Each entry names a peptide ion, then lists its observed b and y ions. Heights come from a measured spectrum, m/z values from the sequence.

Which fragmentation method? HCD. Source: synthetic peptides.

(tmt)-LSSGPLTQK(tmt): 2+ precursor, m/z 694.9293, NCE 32
343.254/100 = b1
376.276/85 = y1
430.286/46 = b2
504.334/43 = y2
517.318/31 = b3
574.340/50 = b4
605.382/37 = y3
671.393/7 = b5
784.477/18 = b6
815.519/42 = y5
872.540/36 = y6
885.524/21 = b7
959.572/37 = y7
1013.583/26 = b8
1046.604/97 = y8

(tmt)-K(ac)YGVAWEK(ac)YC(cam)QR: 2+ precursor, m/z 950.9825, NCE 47
175.119/46 = y1
303.178/13 = y2
400.276/100 = b1
463.208/14 = y3
563.339/32 = b2
620.361/60 = b3
626.271/6 = y4
719.429/37 = b4
790.466/26 = b5
796.377/7 = y5
925.420/2 = y6
976.545/4 = b6
1105.588/4 = b7
1182.536/2 = y8

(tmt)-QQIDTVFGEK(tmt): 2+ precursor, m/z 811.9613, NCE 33
358.229/78 = b1
376.276/67 = y1
486.287/78 = b2
505.318/11 = y2
562.340/56 = y3
599.371/33 = b3
709.408/78 = y4
714.398/100 = b4
808.477/22 = y5
815.446/33 = b5
909.524/67 = y6
914.514/44 = b6
1024.551/33 = y7
1061.583/22 = b7
1137.635/22 = y8
1247.647/22 = b9
1265.694/22 = y9

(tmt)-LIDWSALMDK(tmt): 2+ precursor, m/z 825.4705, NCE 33
343.254/54 = b1
376.276/90 = y1
456.338/35 = b2
491.303/18 = y2
571.365/100 = b3
622.343/23 = y3
735.427/19 = y4
757.445/16 = b4
806.464/22 = y5
844.477/18 = b5
893.496/28 = y6
915.514/20 = b6
1028.598/18 = b7
1079.576/57 = y7
1159.638/8 = b8
1194.603/32 = y8
1274.665/37 = b9
1307.687/25 = y9